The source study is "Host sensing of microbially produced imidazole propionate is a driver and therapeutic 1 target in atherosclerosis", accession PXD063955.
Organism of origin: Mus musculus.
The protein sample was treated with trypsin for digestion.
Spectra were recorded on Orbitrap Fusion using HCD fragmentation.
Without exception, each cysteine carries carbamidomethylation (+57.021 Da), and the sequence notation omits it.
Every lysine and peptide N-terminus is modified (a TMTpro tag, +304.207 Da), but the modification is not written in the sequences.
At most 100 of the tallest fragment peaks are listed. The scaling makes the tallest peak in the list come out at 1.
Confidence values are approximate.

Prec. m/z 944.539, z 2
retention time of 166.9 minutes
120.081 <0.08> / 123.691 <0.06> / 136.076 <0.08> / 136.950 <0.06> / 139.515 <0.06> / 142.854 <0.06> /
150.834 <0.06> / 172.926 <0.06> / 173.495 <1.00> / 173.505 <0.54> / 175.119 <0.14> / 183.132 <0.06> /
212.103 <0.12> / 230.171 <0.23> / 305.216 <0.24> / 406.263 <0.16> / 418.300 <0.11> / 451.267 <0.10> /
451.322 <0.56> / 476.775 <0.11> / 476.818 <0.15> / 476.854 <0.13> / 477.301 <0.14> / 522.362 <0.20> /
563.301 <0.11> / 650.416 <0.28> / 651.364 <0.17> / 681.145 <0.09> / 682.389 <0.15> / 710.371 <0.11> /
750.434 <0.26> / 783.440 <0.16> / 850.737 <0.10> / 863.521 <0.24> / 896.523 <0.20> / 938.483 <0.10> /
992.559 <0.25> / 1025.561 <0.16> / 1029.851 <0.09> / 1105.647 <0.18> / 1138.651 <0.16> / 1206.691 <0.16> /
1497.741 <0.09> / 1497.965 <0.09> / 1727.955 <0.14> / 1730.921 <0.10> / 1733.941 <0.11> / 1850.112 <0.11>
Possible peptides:
1) TASSVIELTCAK (prob. 99%)
Modifications: only the fixed ones
Formula: C69[13C]14H144N16[15N]4O26S
Matched intensity: 42%
Bond coverage: 10 of 11
Source protein: Cation-independent mannose-6-phosphate receptor (Igf2r, Q07113)
Location: 2080-2091
Protein's organism: Mus musculus
Precursor neutral mass: 1887.063 Da
Order not fixed by the main ion series: none
Explained peaks: 451.322 [y1], 750.434 [b5], 992.559 [b7], 863.521 [b6], 305.216 [cleaved tag], 896.523 [y5], 522.362 [y2], 1105.647 [b8], 651.364 [b4], 783.440 [y4], 1025.561 [y6], 1138.651 [y7], 1206.691 [b9], 406.263 [b1], 682.389 [y3], 477.301 [b2]